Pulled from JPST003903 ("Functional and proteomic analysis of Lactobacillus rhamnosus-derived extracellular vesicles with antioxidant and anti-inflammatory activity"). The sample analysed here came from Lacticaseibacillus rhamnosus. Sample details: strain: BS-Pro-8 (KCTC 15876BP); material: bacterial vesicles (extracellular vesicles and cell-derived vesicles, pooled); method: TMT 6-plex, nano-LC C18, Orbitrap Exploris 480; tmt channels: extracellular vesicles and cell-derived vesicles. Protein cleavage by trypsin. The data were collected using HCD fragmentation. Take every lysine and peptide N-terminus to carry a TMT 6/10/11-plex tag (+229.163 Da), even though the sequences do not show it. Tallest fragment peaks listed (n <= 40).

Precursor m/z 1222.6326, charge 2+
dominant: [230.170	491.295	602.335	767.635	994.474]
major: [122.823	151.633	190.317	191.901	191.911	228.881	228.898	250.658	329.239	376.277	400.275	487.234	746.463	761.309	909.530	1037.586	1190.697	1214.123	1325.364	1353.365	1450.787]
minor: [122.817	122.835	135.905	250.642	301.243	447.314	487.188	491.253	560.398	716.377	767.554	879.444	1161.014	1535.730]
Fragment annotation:
376.277: y1
447.314: y2
560.398: y3
746.463: y5
909.530: y6
1037.586: y7
1450.787: y10
329.239: b1
400.275: b2
602.335: b4
716.377: b5
879.444: b6
994.474: b7
1535.730: b11
301.243: a1
1214.123: parent-NH3++
230.170: intact tag
Peptide call: VASDNYDWNLQYGELAK, very high, 99%
Chemical formula: C105[13C]8H168N24[15N]2O34
Calculated monoisotopic mass: 2443.2425 Da
Precursor mass error: +3.3 ppm
Explained intensity: 45%
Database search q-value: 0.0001
Precursor neutral mass: 2443.251 Da
Stretches of unproven order: S3-D4, W8-L10, G13-E14